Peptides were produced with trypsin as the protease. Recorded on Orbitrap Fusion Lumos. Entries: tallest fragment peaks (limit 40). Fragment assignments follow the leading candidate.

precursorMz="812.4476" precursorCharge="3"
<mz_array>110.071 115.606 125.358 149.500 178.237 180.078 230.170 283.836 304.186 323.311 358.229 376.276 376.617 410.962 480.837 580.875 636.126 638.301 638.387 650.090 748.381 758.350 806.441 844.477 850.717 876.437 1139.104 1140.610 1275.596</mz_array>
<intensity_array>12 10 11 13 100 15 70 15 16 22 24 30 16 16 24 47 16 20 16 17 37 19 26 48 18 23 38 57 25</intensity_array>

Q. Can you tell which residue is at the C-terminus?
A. That is lysine (K).

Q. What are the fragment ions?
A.
m/z 110.07: imm H
m/z 230.17: tag ion
m/z 358.23: b(1)
m/z 376.28: y(1)
m/z 480.84: y(4)²⁺
m/z 580.88: y(6)²⁺
m/z 638.30: b(9)²⁺
m/z 638.39: y(7)²⁺
m/z 748.38: b(4)
m/z 806.44: precursor-H2O³⁺
m/z 844.48: y(11)²⁺
m/z 876.44: b(6)
m/z 1275.60: b(9)

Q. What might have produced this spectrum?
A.
* [TMT6plex]-QFQDAGHFDAENIK[TMT6plex]K[TMT6plex] [high]

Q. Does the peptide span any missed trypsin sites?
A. 1 left uncut: after K14.